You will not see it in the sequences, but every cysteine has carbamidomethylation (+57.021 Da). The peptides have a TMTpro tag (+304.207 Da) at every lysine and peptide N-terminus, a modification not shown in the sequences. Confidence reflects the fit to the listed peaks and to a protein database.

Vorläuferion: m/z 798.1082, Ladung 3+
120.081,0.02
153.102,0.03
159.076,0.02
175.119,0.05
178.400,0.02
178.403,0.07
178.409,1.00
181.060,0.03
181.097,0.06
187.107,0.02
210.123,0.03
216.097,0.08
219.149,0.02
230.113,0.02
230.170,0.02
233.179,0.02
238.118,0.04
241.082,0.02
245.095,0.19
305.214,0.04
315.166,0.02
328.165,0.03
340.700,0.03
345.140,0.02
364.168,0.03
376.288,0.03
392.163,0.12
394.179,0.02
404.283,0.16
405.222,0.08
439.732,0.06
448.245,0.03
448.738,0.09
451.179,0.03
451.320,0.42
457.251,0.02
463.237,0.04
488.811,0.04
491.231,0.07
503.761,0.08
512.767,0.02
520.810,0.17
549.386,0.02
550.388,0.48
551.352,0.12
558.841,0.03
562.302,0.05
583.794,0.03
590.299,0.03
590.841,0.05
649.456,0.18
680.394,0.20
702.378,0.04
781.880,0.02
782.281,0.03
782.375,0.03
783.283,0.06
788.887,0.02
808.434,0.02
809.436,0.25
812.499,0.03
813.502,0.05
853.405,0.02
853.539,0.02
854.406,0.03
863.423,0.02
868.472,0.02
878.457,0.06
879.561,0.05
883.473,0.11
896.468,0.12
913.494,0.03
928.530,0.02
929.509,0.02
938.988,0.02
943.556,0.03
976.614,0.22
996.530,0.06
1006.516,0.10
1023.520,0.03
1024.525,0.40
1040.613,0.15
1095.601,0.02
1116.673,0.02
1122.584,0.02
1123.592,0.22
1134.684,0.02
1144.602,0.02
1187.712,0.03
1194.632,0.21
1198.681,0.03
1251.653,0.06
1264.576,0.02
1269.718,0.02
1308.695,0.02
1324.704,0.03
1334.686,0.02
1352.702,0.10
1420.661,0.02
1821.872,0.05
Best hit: VFEESQVAGTPM[Oxidation]FVVK (confidence 99%)
PTMs: oxidation on M12; Molecular formula: C97[13C]14H176N20[15N]4O31S; Calculated mass: 2391.3005 Da; Intensity explained: 61%; Cleavages seen: 14 of 15; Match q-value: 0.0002; From protein: Elongation factor 2 (EEF2, P13639); Species: Homo sapiens; Residues whose order the peaks leave open: M12-F13
Peak labels: 550.388 y2, 451.320 y1, 1024.525 b6, 809.436 b4, 1123.592 b7, 976.614 y6-CH4SO, 1194.632 b8, 680.394 b3, 245.095 internal-PM[Oxidation], 649.456 y3, 520.810 y6++, 404.283 b1, 1040.613 y6, 551.352 b2, 896.468 b5, 392.163 internal-PM[Oxidation]F, 1006.516 b6-H2O, 1352.702 b10, 216.097 internal-SQ, 491.231 internal-PM[Oxidation]FV, 878.457 b5-H2O, 1251.653 b9, 996.530 a6, 590.841 y8-H2O++, 879.561 y5-CH4SO, 488.811 y6-CH4SO++, 305.214 cleaved tag, 1198.681 y8, 943.556 y5, 376.288 a1, 1324.704 a10, 590.299 internal-PM[Oxidation]FVV, 159.076 internal-GT, 120.081 Imm-F, 1134.684 y8-CH4SO, 1269.718 y9, 230.113 internal-AGT, 868.472 a5, 315.166 internal-SQV, 1334.686 b10-H2O, 345.140 internal-ESQ, 394.179 internal-M[Oxidation]FV, 1095.601 a7

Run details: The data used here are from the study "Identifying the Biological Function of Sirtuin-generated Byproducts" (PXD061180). The sample was prepared from Homo sapiens. Experimental condition: strain: HCT116; material: cell lysate; extract: soluble fraction after 48-58 °C heat gradient; multiplexed treatments: water control, O-acetyl-ADP-ribose, ADP-ribose, nicotinamide, NAD, AMP (1 mM each). Cleaved with trypsin. Acquired on Orbitrap Fusion Lumos with HCD.